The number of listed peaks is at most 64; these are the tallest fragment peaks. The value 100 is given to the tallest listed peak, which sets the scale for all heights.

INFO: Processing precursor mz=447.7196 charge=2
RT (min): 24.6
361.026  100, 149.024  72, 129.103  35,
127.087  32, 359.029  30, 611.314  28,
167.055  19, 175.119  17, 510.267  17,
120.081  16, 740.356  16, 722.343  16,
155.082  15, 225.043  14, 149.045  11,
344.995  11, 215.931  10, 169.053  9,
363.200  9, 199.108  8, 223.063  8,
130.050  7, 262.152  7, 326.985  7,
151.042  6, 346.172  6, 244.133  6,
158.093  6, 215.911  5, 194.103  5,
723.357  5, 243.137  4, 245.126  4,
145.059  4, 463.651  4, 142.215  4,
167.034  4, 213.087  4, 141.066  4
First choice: GPETFTSR
Confidence: 99%
Runners-up: none found
PTMs: none
Precursor mass error: +0.4 ppm
Explained intensity: 32%
Specificity: one end was not made by the enzyme
Order not fixed by the main ion series: G1-P2
Annotation:
120.081	imm F
127.087	a2
155.082	b2
158.093	y1-NH3
175.119	y1
245.126	y2-NH3
262.152	y2
346.172	y3-NH3
363.200	y3
510.267	y4
611.314	y5
722.343	y6-H2O
740.356	y6

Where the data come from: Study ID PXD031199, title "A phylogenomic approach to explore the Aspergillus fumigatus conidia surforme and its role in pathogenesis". For digestion, trypsin was used. Instrument: Q Exactive HF.